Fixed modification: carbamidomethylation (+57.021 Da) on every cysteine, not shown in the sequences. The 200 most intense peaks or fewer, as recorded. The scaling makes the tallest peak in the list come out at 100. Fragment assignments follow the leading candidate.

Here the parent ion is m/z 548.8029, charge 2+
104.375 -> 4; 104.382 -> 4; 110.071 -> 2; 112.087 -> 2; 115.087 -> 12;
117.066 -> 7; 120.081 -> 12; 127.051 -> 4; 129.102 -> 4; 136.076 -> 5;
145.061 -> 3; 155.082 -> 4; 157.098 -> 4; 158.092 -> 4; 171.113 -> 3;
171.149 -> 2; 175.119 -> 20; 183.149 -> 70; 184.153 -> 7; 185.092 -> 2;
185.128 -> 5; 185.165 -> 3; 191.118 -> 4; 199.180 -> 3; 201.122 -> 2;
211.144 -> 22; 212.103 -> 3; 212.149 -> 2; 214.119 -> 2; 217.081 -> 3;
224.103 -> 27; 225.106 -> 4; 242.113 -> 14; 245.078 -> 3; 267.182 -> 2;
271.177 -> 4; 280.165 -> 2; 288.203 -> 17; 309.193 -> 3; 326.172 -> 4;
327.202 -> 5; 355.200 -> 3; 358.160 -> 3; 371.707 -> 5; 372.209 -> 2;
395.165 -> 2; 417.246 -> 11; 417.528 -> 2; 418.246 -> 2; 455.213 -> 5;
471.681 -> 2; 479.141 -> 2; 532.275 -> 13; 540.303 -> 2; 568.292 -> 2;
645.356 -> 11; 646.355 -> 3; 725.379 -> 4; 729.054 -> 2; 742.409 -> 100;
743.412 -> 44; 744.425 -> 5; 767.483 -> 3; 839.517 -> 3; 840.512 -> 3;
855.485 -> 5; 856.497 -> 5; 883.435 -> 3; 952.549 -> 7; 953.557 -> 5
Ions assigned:
* 175.119 = y1 +R
* 288.203 = y2 +L
* 417.246 = y3 +E
* 532.275 = y4 +D
* 645.356 = y5 +L
* 742.409 = y6 +P
* 371.707 = y6++
* 855.485 = y7 +L
* 952.549 = y8 +P
* 145.061 = b2 +GS
* 242.113 = b3 +P
* 355.200 = b4 +L
* 158.092 = y1-NH3
* 271.177 = y2-NH3
* 725.379 = y6-NH3
* 127.051 = b2-H2O
* 224.103 = b3-H2O
* 117.066 = a2
* 214.119 = a3
* 327.202 = a4
* 157.098 = int(SP-CO)
* 183.149 = int(PL-CO)
* 185.092 = int(SP)
* 211.144 = int(PL)
* 217.081 = int(DE-CO)
* 245.078 = int(DE)
* 326.172 = int(PLD)
* 358.160 = int(LDE)
* 455.213 = int(PLDE)
* 112.087 = imm(R-NH3)
* 184.153 = int(PL-CO) isotope
* 212.149 = int(PL) isotope
* 225.106 = b3-H2O isotope
* 372.209 = y6++ isotope
* 418.246 = y3 isotope
* 646.355 = y5 isotope
* 743.412 = y6 isotope
* 953.557 = y8 isotope
Candidate: GSPLPLDELR
How sure: very strong
Other contenders: none
Molecular formula: C48H81N13O16; Precursor error: -1.1 ppm; Matched intensity: 80%; Bond coverage: 8 of 9; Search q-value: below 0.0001; Neutral mass: 1095.591 Da; Stretches of unproven order: G1-S2

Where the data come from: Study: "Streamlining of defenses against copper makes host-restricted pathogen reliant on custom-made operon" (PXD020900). The sample was sourced from Bordetella bronchiseptica. Recorded for this sample: material: cells; medium: Stainer-Scholte medium. Proteins were cut into peptides with trypsin. The mass spectrometer was Q Exactive.